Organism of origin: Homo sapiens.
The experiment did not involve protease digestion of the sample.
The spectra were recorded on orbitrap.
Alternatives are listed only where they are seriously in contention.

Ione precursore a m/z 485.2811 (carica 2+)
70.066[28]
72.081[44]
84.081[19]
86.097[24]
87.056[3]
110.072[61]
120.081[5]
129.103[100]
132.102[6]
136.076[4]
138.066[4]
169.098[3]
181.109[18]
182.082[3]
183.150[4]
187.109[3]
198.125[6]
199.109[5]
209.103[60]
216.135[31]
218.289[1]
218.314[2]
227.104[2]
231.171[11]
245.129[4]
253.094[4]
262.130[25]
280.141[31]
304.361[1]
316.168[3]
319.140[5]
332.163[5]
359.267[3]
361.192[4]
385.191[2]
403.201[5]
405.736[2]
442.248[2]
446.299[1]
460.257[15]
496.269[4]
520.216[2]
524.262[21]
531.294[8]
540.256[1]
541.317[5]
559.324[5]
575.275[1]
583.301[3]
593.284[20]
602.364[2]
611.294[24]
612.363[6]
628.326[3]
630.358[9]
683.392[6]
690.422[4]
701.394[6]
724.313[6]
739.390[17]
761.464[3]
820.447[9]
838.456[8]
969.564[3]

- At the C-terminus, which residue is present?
  Leucine or isoleucine, i.e. L/I.

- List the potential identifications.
    HAAPFSKVL (prob. 0.99)

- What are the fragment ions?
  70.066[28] immonium P
72.081[44] immonium V
84.081[19] immonium K-NH3
86.097[24] immonium L/I
87.056[3] unknown
110.072[61] immonium H
120.081[5] immonium F
129.103[100] unknown
132.102[6] y1
136.076[4] unknown
138.066[4] unknown
169.098[3] int. AP
181.109[18] a2
182.082[3] unknown
183.150[4] unknown
187.109[3] unknown
198.125[6] int. SK-H2O
199.109[5] unknown
209.103[60] b2
216.135[31] int. SK
218.289[1] unknown
218.314[2] unknown
227.104[2] unknown
231.171[11] y2
245.129[4] int. PF
253.094[4] unknown
262.130[25] b3-H2O
280.141[31] b3
304.361[1] unknown
316.168[3] int. APF
319.140[5] unknown
332.163[5] int. PFS
359.267[3] y3
361.192[4] b7-H2O²⁺
385.191[2] unknown
403.201[5] int. APFS
405.736[2] unknown
442.248[2] unknown
446.299[1] y4
460.257[15] int. PFSK
496.269[4] a5
520.216[2] unknown
524.262[21] b5
531.294[8] unknown
540.256[1] unknown
541.317[5] unknown
559.324[5] int. PFSKV
575.275[1] unknown
583.301[3] a6
593.284[20] b6-H2O
602.364[2] unknown
611.294[24] b6
612.363[6] unknown
628.326[3] unknown
630.358[9] unknown
683.392[6] unknown
690.422[4] y6
701.394[6] unknown
724.313[6] unknown
739.390[17] b7
761.464[3] y7
820.447[9] b8-H2O
838.456[8] b8
969.564[3] unknown

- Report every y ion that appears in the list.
  y1, y2, y3, y4, y6 and y7.